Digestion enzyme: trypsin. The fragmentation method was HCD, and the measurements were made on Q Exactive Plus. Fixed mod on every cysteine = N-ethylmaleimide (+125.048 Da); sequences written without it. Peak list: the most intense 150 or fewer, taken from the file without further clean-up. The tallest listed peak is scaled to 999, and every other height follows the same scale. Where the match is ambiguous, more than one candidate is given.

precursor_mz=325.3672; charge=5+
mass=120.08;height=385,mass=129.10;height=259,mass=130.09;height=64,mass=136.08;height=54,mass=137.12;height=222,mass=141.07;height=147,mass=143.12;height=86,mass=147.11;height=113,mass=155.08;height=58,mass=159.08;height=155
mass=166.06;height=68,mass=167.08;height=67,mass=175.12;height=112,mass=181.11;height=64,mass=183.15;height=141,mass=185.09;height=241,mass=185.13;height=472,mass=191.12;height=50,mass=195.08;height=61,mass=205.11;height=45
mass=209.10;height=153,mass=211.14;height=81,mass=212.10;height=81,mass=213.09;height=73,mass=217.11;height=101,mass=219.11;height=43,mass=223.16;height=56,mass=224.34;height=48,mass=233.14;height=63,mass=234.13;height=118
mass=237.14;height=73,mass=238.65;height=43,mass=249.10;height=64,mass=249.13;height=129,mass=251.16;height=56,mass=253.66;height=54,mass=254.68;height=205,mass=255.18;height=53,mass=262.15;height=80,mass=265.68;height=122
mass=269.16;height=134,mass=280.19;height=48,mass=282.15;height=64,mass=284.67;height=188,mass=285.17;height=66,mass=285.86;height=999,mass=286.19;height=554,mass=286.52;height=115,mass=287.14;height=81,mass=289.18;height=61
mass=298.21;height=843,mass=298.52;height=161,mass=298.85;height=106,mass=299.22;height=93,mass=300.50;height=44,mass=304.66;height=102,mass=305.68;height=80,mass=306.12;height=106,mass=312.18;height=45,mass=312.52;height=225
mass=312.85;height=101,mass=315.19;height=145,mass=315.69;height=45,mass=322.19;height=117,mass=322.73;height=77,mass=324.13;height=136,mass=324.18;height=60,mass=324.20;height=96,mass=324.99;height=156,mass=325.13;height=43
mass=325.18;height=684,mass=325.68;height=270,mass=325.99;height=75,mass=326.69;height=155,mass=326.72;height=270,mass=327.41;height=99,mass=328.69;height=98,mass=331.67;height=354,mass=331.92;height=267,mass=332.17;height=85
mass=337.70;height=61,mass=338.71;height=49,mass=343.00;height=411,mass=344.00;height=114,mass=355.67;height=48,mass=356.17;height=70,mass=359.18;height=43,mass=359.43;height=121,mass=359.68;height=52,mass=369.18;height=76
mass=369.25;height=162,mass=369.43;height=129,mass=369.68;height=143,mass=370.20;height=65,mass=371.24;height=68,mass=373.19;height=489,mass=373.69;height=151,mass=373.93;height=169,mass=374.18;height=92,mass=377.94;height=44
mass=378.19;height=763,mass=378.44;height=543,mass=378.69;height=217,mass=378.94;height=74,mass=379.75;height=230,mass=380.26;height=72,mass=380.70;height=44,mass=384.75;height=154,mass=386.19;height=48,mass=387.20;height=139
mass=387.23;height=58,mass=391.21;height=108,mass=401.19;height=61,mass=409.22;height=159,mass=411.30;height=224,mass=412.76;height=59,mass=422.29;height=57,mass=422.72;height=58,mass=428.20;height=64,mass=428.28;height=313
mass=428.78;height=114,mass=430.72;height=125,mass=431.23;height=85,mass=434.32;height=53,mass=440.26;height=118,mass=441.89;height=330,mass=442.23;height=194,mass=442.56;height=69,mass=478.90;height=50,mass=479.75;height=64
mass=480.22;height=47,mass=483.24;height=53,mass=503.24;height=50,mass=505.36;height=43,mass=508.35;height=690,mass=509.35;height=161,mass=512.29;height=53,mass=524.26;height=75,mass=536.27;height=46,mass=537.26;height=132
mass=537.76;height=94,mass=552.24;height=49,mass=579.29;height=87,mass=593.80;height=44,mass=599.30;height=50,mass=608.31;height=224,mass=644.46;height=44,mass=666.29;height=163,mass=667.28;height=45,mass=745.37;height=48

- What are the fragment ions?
  185.13 -> y1; 322.19 -> y2; 409.22 -> y3; 205.11 -> y3++; 608.31 -> y5; 304.66 -> y5++; 745.37 -> y6; 373.19 -> y6++; 249.13 -> y6+++; 422.72 -> y7++; 282.15 -> y7+++; 479.75 -> y8++; 537.26 -> y9++; 593.80 -> y10++; 441.89 -> y11+++; 219.11 -> b4++; 391.21 -> y3-H2O; 143.12 -> a2; 373.69 -> y6++ isotope; 442.23 -> y11+++ isotope; 442.56 -> y11+++ 2nd isotope; 537.76 -> y9++ isotope

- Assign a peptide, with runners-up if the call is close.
  LGEHLDNVHAQSHR(+10.01), 99%

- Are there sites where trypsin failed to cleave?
  None present.